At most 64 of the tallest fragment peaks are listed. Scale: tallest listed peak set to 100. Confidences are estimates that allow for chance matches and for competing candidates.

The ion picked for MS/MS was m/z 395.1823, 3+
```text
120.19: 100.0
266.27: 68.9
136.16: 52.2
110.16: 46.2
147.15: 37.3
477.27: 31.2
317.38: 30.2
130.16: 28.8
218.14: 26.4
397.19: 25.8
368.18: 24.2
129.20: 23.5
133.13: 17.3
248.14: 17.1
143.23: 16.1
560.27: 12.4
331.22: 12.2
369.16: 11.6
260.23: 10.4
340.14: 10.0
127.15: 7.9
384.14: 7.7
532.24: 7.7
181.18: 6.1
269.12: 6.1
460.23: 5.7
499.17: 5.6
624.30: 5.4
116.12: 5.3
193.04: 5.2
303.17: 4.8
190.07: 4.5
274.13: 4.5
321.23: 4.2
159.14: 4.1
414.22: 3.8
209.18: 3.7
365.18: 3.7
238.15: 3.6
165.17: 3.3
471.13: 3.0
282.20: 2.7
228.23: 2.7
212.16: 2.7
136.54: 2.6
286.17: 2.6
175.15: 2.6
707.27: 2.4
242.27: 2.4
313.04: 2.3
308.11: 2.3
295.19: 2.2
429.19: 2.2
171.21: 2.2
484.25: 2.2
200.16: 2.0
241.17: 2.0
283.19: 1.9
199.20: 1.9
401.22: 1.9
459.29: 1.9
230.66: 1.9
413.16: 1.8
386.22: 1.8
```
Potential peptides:
- GAHMYFC(+57.02)GLK 0.99
Mods: carbamidomethylation on C7 | Calculated mass: 1182.5314 Da | Matched intensity: 66% | Bond coverage: 8 of 9 | Neutral mass: 1182.525 Da
Peaks accounted for:
m/z 110.16: immonium H
m/z 120.19: immonium F
m/z 129.20: b2
m/z 130.16: y1-NH3
m/z 136.16: immonium Y
m/z 147.15: y1
m/z 238.15: a3
m/z 242.27: y2-H2O
m/z 248.14: b3-H2O
m/z 260.23: y2
m/z 266.27: b3
m/z 317.38: y3
m/z 397.19: b4
m/z 477.27: y4
m/z 560.27: b5
m/z 624.30: y5
m/z 707.27: b6

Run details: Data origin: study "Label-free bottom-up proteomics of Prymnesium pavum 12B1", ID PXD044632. Sampled organism(s): Prymnesium parvum. Experimental condition: strain: 12B1; material: lyophilized cell pellet; extract: tryptic peptides (urea/SDS lysate). Cleavage enzyme: trypsin. The instrument in this experiment was Orbitrap Fusion; ions were fragmented by HCD. Expect fragment mass errors of up to 0.5 m/z.